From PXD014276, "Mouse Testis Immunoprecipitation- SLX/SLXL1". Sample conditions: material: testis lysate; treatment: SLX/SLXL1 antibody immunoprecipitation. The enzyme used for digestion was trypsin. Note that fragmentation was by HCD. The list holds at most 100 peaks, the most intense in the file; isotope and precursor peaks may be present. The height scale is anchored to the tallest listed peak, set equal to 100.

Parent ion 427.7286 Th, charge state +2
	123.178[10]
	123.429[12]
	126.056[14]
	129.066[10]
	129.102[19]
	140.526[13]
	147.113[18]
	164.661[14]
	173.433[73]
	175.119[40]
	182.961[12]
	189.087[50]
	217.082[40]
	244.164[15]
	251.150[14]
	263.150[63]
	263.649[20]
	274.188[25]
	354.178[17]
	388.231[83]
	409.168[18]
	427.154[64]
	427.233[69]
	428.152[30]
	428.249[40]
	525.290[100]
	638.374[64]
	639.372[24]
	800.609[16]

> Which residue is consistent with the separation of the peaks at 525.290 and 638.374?
The two peaks differ by 113.084; this matches leucine or isoleucine (L/I), residue mass 113.084.

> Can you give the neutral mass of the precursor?
853.443 Da, calculated as (m/z − 1.00728) × 2.

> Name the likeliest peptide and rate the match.
SELHNVR
Match probability: 99%

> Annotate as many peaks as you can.
175.119 = y1; 189.087 = a2; 217.082 = b2; 251.150 = internal-LH; 263.150 = y4++; 263.649 = y4++ M+1; 274.188 = y2; 388.231 = y3; 525.290 = y4; 638.374 = y5; 639.372 = y5 M+1